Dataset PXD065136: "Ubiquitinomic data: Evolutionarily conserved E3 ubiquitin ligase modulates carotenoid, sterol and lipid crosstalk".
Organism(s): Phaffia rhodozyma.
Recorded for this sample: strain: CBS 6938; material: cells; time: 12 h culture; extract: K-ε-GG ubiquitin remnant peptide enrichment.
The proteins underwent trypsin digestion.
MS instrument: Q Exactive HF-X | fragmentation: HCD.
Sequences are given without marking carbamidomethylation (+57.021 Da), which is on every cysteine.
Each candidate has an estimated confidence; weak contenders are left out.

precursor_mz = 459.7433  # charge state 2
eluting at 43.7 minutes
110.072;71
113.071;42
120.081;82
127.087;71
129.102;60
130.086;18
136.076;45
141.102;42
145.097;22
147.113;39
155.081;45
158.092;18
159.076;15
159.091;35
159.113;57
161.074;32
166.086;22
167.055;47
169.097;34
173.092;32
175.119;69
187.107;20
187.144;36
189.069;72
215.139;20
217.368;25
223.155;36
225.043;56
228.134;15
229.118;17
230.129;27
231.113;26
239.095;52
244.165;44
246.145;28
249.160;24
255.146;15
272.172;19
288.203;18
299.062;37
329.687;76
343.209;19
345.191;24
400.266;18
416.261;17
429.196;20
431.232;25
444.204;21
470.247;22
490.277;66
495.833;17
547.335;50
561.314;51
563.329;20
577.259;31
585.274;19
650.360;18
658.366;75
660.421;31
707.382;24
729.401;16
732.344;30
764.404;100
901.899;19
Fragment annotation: immonium F at 120.081; a2 at 127.087; b2 at 155.081; y1-NH3 at 158.092; y1 at 175.119; y2 at 288.203; y7-H2O++ at 345.191; y4 at 416.261; y9++ at 431.232; y5 at 563.329; y6 at 650.360; y7 at 707.382; y8 at 764.404
Putative peptide: GPGGSFAGLR, probability 99%
Precursor mass error: +0.1 ppm | Backbone bonds with an ion: 8 of 9 | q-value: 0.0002 | Protein: Voltage-gated shaker-like K channel, subunit beta/KCNAB (A0A0F7SQ82) | Protein's organism: Phaffia rhodozyma | Observed mass: 917.472 Da | Residues the ladder does not order: A7-G8
Looks chimeric with: GMAPAFAPR, charge 2, m/z 459.24; its peaks: b2 at 189.069; y2 at 272.172; y3 at 343.209; y4 at 490.277; y5 at 561.314; y6 at 658.366; y7 at 729.401